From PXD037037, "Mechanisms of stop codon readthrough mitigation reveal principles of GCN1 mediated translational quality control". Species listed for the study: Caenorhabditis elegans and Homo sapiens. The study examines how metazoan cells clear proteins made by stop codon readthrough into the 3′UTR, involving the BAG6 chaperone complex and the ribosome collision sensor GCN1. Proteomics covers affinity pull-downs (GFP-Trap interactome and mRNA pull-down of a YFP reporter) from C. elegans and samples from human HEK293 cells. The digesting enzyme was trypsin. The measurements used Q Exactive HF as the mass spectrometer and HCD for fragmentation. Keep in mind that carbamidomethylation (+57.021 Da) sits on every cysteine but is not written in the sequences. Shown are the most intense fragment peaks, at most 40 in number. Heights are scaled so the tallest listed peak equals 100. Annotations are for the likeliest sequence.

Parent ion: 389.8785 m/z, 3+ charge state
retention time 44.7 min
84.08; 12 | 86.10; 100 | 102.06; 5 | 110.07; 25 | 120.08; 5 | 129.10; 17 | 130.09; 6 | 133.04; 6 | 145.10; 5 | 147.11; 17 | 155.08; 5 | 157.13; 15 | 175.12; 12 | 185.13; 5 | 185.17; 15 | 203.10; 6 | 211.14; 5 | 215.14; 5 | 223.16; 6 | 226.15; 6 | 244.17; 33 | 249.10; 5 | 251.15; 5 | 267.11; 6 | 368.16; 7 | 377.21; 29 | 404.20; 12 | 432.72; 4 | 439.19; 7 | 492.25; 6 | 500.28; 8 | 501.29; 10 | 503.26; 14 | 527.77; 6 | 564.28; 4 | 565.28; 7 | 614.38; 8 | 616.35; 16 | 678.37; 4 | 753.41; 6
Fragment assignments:
mz,ion
147.11,y1 +K
244.17,y2 +P
404.20,y3 +C
503.26,y4 +V
616.35,y5 +I
753.41,y6 +H
377.21,y6++
492.25,y8++ +TE
527.77,y9++ +A
185.13,b2 +LA
129.10,y1-H2O
130.09,y1-NH3
226.15,y2-H2O
432.72,y7-H2O++
157.13,a2
223.16,int HI-CO
249.10,int EH-H2O
251.15,int HI
267.11,int EH
368.16,int TEH
439.19,int ATEH
84.08,K-NH3 immonium
86.10,L/I immonium
102.06,E immonium
110.07,H immonium
133.04,C(cam) immonium
Proposed peptide: LATEHIVCPK 0.99
Molecular formula: C51H86N14O15S; Error: +1.6 ppm; Cleavages seen: 8 of 9; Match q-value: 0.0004; Protein match: K Homology domain-containing protein (vgln-1, Q17832); Protein positions: 207-216; Taxon: Caenorhabditis elegans; Measured neutral mass: 1166.614 Da; Stretches of unproven order: T3-E4